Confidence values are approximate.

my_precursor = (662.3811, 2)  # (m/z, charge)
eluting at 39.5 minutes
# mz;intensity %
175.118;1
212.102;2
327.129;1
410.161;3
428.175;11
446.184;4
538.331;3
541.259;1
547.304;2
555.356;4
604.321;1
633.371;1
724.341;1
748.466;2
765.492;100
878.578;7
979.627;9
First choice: DTQTIPIPLAVR
Chance of being right: 90%
Theoretical neutral mass: 1322.7558 Da; Error: -6.2 ppm; Share of listed intensity explained: 93%
Fragment matches: [(175.118, "y1"), (555.356, "y5"), (765.492, "y7"), (878.578, "y8"), (979.627, "y9"), (446.184, "b4"), (538.331, "y5-NH3"), (748.466, "y7-NH3"), (327.129, "b3-H2O"), (428.175, "b4-H2O"), (541.259, "b5-H2O")]

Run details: Species: Polytomella sp. SAG 198.80. Experimental condition: strain: SAG 198.80; material: cells; medium: HAP medium with acetate (1 gC/L); time: exponential growth phase. The proteins underwent trypsin digestion. Run on Q Exactive HF.